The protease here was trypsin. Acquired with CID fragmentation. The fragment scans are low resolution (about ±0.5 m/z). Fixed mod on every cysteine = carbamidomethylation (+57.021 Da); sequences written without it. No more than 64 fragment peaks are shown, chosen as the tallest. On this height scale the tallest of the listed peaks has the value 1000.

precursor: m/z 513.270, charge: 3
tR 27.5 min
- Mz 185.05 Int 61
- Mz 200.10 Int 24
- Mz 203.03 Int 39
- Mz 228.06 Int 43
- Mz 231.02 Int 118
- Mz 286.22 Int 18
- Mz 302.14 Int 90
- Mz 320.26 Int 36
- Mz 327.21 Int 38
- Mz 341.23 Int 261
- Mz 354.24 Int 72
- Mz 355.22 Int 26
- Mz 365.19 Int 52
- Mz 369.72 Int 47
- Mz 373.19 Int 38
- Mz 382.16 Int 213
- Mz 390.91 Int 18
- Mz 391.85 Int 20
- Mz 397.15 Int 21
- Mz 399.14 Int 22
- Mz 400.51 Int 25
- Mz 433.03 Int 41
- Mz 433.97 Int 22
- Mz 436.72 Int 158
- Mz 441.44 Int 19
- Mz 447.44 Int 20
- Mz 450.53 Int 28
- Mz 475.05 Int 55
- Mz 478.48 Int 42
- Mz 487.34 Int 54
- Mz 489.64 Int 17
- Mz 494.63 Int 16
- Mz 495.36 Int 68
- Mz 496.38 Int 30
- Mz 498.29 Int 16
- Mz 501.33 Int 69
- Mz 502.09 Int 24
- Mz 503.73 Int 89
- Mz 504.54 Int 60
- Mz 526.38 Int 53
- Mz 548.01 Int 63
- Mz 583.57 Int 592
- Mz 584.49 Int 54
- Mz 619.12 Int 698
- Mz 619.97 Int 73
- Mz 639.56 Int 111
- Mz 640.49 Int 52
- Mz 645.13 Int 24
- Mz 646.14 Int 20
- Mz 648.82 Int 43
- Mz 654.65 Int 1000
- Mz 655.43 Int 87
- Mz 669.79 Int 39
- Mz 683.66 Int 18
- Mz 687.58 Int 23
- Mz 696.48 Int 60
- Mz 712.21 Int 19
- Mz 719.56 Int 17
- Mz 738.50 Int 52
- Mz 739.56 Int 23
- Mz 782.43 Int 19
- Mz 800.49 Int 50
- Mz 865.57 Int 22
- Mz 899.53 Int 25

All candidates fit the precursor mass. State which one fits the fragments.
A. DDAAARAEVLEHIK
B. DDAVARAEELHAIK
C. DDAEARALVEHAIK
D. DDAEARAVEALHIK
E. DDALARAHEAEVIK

A

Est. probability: 99%
Peak assignments:
| m/z | ion |
|---|---|
| 654.65 | y12^2 |
| 619.12 | y11^2 |
| 583.57 | y10^2 |
| 436.72 | y12^3 |
| 231.02 | b2 |
| 639.56 | y5 |
| 302.14 | b3 |
| 548.01 | y9^2 |
| 696.48 | b13^2 |
| 526.38 | y4 |
| 738.50 | y6 |
| 640.49 | y5 M+1 |
| 800.49 | b8 |
| 373.19 | b4 |
| 320.26 | y5^2 |
| 899.53 | b9 |
| 739.56 | y6 M+1 |